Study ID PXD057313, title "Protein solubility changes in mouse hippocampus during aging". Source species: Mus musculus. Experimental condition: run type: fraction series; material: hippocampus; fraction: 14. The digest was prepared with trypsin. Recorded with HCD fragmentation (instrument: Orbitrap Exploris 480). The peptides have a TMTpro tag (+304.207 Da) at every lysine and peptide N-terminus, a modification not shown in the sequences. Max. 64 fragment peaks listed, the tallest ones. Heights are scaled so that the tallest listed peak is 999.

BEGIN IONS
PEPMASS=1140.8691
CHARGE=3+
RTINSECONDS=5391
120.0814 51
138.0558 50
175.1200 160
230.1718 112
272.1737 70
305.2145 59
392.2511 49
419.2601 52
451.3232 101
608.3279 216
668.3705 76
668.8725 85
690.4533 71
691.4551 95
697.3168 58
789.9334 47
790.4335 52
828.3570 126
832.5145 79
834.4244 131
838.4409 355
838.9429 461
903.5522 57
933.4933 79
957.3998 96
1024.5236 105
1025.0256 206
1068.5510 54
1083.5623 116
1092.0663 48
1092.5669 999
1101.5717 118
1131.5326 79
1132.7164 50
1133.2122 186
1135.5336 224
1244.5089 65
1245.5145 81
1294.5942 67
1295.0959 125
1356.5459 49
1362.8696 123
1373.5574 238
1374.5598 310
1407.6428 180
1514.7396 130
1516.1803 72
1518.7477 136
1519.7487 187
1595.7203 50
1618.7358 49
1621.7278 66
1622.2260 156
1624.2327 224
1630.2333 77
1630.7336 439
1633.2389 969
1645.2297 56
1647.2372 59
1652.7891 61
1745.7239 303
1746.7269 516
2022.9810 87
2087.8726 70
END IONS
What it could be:
1. SSEPEVFVRPQDSIGDEASEEMSSSSSSR: probable, 90%
Mods: only the fixed ones | Formula: C133[13C]7H223N37[15N]2O58S | Share of listed intensity explained: 39% | Cleavages seen: 12 of 28 | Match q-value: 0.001 | Source protein: Seminal vesicle secretory protein 4 (Svs4, P18419) | Residues: 50-78 | Species: Mus musculus | Observed mass: 3419.585 Da
Labelled peaks:
175.1200 y1
697.3168 y7
828.3570 y8
957.3998 y9
1244.5089 y12
1373.5574 y13
1745.7239 y17
392.2511 b1
608.3279 b3
834.4244 b5
933.4933 b6
668.3705 b9(2+)
838.4409 b12(2+)
1024.5236 b16(2+)
120.0814 immonium F
305.2145 intact tag
668.8725 b9(2+)+i
838.9429 b12(2+)+i
1025.0256 b16(2+)+i
1245.5145 y12+i
1374.5598 y13+i
1746.7269 y17+i